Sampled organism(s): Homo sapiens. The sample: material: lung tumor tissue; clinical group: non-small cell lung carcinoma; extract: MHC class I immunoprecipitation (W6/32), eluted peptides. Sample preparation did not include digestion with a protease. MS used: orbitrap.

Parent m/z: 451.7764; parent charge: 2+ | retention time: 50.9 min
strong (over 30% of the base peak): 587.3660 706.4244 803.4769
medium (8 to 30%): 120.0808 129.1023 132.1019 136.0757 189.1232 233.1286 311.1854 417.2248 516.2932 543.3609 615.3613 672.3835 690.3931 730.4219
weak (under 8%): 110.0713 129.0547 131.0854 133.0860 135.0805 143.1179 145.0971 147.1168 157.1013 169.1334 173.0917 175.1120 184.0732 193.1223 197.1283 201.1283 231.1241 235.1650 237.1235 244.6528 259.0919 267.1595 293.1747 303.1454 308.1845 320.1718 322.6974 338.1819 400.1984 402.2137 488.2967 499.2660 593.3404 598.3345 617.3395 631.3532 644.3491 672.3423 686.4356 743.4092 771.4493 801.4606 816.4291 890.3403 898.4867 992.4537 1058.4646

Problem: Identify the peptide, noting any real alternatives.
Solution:
* VPYRVVGL [almost certain]

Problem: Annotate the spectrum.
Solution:
132.1019: y1
136.0757: imm Y
169.1334: a2
189.1232: y2
197.1283: b2
308.1845: b5²⁺
320.1718: internal-YR
417.2248: internal-PYR
488.2967: a4
499.2660: b4-NH3
516.2932: b4
543.3609: y5
587.3660: a5
598.3345: b5-NH3
615.3613: b5
672.3835: internal-PYRVVG
706.4244: y6
771.4493: b7
803.4769: y7

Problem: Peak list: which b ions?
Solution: b2, b4, b5 and b7.

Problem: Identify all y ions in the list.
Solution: y1, y2, y5, y6 and y7.